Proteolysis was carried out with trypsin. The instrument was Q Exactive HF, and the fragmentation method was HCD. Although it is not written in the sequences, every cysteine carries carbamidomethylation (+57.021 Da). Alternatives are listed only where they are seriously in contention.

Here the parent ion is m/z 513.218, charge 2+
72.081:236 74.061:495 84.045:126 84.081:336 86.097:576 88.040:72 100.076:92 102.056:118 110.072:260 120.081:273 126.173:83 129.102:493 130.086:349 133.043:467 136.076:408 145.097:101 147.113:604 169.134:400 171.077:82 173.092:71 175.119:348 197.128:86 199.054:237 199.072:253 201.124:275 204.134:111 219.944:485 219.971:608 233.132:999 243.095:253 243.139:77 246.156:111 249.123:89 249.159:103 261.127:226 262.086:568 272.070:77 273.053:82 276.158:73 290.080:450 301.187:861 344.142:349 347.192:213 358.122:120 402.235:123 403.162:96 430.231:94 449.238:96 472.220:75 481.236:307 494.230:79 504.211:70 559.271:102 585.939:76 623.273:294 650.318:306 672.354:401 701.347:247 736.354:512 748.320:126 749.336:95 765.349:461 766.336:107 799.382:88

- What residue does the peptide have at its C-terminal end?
  K, lysine.

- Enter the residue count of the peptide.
  8 residues long.

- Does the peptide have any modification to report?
  Reportable modification: yes; oxidation on M5.

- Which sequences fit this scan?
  {"CELEM(ox)AEK": 0.99}

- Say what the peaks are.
  147.113 [y1], 86.097 [imm L/I], 262.086 [a2], 736.354 [y6], 129.102 [y1-H2O], 133.043 [a1], 290.080 [b2], 672.354 [y6-CH4SO], 130.086 [y1-NH3], 84.081 [imm K-NH3], 623.273 [y5], 347.192 [y3], 84.045 [imm E-H2O], 102.056 [imm E], 559.271 [y5-CH4SO], 403.162 [b3], 430.231 [y4-CH4SO], 494.230 [y4], 272.070 [b2-H2O], 276.158 [y2], 504.211 [precursor-H2O^2]
Another precursor seems to contribute: M(ox)LDTM(ox)TPGK (2+), giving 204.134 [y2], 261.127 [b2], 301.187 [y3], 402.235 [y4], 650.318 [y6], 765.349 [y7]